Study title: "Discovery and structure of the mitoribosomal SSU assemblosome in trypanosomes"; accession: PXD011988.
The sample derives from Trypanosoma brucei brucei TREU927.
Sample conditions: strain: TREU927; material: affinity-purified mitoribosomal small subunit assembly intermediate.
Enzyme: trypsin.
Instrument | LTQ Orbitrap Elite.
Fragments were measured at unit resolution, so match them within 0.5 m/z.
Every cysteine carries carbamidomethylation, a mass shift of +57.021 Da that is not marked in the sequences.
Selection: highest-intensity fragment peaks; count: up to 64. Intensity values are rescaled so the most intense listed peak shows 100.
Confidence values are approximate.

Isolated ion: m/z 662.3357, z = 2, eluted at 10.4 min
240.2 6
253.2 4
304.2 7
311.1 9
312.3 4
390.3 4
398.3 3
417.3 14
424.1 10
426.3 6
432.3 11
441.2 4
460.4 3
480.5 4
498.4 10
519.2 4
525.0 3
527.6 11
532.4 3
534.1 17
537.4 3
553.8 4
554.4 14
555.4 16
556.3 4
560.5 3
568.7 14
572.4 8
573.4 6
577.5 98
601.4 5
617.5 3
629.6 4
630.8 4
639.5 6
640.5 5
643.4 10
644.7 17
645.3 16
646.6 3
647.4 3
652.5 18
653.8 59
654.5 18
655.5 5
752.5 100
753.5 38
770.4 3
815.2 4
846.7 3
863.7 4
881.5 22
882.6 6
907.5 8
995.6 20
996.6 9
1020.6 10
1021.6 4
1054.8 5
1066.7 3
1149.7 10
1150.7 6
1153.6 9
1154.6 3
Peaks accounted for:
| m/z | ion |
|---|---|
| 304.2 | y2 |
| 417.3 | y3 |
| 554.4 | y4 |
| 752.5 | y6 |
| 881.5 | y7 |
| 995.6 | y8 |
| 498.4 | y8++ |
| 1066.7 | y9 |
| 534.1 | y9++ |
| 1153.6 | y10 |
| 577.5 | y10++ |
| 572.4 | b6 |
| 770.4 | b8 |
| 907.5 | b9 |
| 1020.6 | b10 |
| 1149.7 | b11 |
| 537.4 | y4-NH3 |
| 432.3 | y7-H2O++ |
| 240.2 | b3-H2O |
| 311.1 | b4-H2O |
| 426.3 | b5-NH3 |
| 555.4 | b6-NH3 |
| 653.8 | prec-H2O++ |
| 556.3 | b6-NH3 13C |
| 753.5 | y6 13C |
| 882.6 | y7 13C |
| 996.6 | y8 13C |
| 1021.6 | b10 13C |
| 1150.7 | b11 13C |
| 1154.6 | y10 13C |
Peptide matches:
  GISANEPTHLER	0.99
Precursor error: -0.8 ppm | Bonds covered: 9 of 11 | Protein's organism: Trypanosoma brucei | Observed mass: 1322.657 Da